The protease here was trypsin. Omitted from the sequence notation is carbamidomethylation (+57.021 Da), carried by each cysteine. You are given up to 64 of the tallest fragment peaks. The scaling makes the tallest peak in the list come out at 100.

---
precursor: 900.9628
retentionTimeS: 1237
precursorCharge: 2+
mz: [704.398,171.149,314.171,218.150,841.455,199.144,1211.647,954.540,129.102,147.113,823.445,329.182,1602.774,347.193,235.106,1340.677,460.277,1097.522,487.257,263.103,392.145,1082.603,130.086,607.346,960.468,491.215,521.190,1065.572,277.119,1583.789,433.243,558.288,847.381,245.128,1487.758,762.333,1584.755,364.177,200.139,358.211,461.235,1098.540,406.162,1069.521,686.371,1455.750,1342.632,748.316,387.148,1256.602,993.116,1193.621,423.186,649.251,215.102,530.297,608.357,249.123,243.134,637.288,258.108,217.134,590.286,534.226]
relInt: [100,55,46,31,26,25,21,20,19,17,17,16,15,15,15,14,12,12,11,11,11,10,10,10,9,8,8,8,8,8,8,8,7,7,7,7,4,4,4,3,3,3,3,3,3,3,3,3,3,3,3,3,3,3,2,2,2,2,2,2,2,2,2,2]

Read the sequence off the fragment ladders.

Neutral mass 1799.911 Da (precursor m/z 900.9628, 2+).

Take water plus a proton (19.018) as the start and read the y series from the C-terminus:
y1 147.113: +128.095 = K
y2 218.150: +71.037 = A
y3 347.193: +129.043 = E
y4 460.277: +113.084 = L/I
y5 607.346: +147.069 = F
y6 704.398: +97.052 = P
y7 841.455: +137.057 = H
y8 954.540: +113.085 = L/I
y9 1082.603: +128.063 = Q
y10 1211.647: +129.044 = E
y11 1340.677: +129.030 = E
y12 1487.758: +147.081 = F
y13 1602.774: +115.016 = D
Intact peptide (MH+) less the final y ion: 198.14 = a gap consistent with V + V

The b series is read from the N-terminus and starts from a proton (1.007):
b2 199.144: +198.137 = a gap consistent with V + V
b3 314.171: +115.027 = D
b4 461.235: +147.064 = F
b5 590.286: +129.051 = E
b7 847.381: +257.095 = a gap consistent with C(+57.02) + P, or E + Q
b8 960.468: +113.087 = L/I
b9 1097.522: +137.054 = H
b? 1583.789: +486.267 = a gap that this step does not resolve
From: last b ion; to: whole peptide (MH+ - H2O); difference: 199.12 = a gap consistent with A + K

So far the sequence reads {198.137}DFEEQLHPFLEAK, with masses in place of the unread parts. Leu and Ile weigh the same, so both are written L.

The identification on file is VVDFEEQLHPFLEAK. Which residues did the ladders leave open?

The gap of 198.137 is VV, calculated 198.137.
Its calculated mass is 1799.909 Da, and the precursor gives 1799.911.

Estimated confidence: 99%
Identified fragments: 129.102 -> y1-H2O; 130.086 -> y1-NH3; 147.113 -> y1; 171.149 -> a2; 199.144 -> b2; 200.139 -> y2-H2O; 215.102 -> internal VD; 217.134 -> internal PF-CO; 218.150 -> y2; 235.106 -> internal DF-CO; 243.134 -> internal LE; 245.128 -> internal PF; 249.123 -> internal FE-CO; 258.108 -> internal EQ; 263.103 -> internal DF; 277.119 -> internal FE; 314.171 -> b3; 329.182 -> y3-H2O; 347.193 -> y3; 358.211 -> internal PFL; 387.148 -> internal EEQ; 392.145 -> internal DFE; 406.162 -> internal FEE; 433.243 -> a4; 460.277 -> y4; 461.235 -> b4; 487.257 -> internal PFLE; 491.215 -> internal VDFE; 521.190 -> internal DFEE; 558.288 -> internal PFLEA; 590.286 -> b5; 607.346 -> y5; 704.398 -> y6; 823.445 -> y7-H2O; 841.455 -> y7; 847.381 -> b7; 954.540 -> y8; 960.468 -> b8; 1065.572 -> y9-NH3; 1082.603 -> y9; 1097.522 -> b9; 1193.621 -> y10-H2O; 1211.647 -> y10; 1340.677 -> y11; 1487.758 -> y12; 1583.789 -> b13; 1584.755 -> y13-H2O; 1602.774 -> y13